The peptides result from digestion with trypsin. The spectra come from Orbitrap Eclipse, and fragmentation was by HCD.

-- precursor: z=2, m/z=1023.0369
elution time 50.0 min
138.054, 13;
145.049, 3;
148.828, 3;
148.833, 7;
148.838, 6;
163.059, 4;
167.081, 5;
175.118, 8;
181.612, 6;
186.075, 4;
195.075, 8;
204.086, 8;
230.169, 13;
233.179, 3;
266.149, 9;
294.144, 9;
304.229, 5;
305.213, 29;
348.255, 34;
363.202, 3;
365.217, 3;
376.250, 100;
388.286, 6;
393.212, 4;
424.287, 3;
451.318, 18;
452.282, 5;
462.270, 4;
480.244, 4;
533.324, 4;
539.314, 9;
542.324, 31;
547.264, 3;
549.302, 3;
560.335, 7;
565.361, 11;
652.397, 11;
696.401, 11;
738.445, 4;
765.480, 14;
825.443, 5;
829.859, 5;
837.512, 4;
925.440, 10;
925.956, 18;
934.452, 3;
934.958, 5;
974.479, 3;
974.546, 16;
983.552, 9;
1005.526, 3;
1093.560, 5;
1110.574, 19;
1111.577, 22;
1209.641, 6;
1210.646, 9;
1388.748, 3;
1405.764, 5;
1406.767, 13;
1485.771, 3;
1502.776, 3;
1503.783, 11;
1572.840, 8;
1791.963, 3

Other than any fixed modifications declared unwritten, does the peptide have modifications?
Yes, namely a TMTpro tag on the N-terminus, phosphorylation on S3 and a TMTpro tag on K13.

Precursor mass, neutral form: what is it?
2044.059 Da, the result of (m/z minus 1.00728) times 2.

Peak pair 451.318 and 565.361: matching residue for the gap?
The residue mass of asparagine (N) is 114.043, which matches the gap of 114.043.

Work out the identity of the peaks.
305.21 [tag ion], 348.26 [a1], 376.25 [b1], 451.32 [y1], 542.32 [b3-H3PO4], 565.36 [y2], 696.40 [y3], 738.45 [b5-H3PO4], 825.44 [y4], 837.51 [b6-H3PO4], 1005.53 [y6-H2O], 1110.57 [y7], 1111.58 [y7 M+1], 1209.64 [y8], 1388.75 [y10-NH3], 1405.76 [y10]

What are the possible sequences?
(tmtpro)-APS(ph)PVVSPTEMNK(tmtpro) [confident, 99%]

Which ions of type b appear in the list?
b1.

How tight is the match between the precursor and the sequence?
The calculated value is m/z 1023.0353, and the resulting error is +1.5 ppm.

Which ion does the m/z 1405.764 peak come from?
At m/z 1405.764 the ion is y10, which denotes the last 10 residues (PVVSPTEMNK), charge 1+.

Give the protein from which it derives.
SH3 and multiple ankyrin repeat domains protein 2 (SHANK2, Q9UPX8), residues 1707 to 1719.